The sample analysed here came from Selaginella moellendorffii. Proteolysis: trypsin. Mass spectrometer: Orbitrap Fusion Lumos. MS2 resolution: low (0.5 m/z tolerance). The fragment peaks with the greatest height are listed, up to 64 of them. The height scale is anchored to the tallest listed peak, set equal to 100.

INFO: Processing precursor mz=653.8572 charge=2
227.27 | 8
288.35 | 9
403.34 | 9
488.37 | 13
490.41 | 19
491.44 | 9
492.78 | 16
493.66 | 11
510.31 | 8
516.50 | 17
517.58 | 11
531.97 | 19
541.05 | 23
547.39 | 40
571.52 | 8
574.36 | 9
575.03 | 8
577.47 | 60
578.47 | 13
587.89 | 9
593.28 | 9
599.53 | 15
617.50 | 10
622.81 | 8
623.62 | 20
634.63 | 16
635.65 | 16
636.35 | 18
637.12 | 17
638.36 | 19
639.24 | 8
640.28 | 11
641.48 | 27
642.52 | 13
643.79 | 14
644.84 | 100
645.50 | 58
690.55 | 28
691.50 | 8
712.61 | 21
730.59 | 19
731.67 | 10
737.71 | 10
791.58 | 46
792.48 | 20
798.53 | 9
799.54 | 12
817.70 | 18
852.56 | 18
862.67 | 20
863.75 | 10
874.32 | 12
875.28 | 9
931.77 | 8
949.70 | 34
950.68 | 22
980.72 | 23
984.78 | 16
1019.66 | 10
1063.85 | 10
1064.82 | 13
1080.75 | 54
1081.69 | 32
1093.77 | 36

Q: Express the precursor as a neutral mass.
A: Neutral mass: 1305.700 Da; formula: (m/z − 1.00728) × 2.

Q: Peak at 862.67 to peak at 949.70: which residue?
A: That is a gap of 87.03, so it matches serine (S) (residue mass 87.03).

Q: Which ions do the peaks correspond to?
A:
mz,ion
644.84,parent-H2O^2+
577.47,y5
1080.75,y10
791.58,y7
949.70,y9
1081.69,y10 iso1
690.55,y6
541.05,y10^2+
950.68,y9 iso1
712.61,b7-H2O
792.48,y7 iso1
862.67,y8
490.41,y4
730.59,b7
817.70,b8
516.50,b5
599.53,b6-H2O
488.37,a5
578.47,y5 iso1
799.54,b8-H2O
731.67,b7 iso1
1019.66,b10
617.50,b6
863.75,y8 iso1
403.34,y3
288.35,y2
491.44,y4 iso1
227.27,b2
691.50,y6 iso1

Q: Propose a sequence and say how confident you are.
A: ILMSATLSSDLR (very high)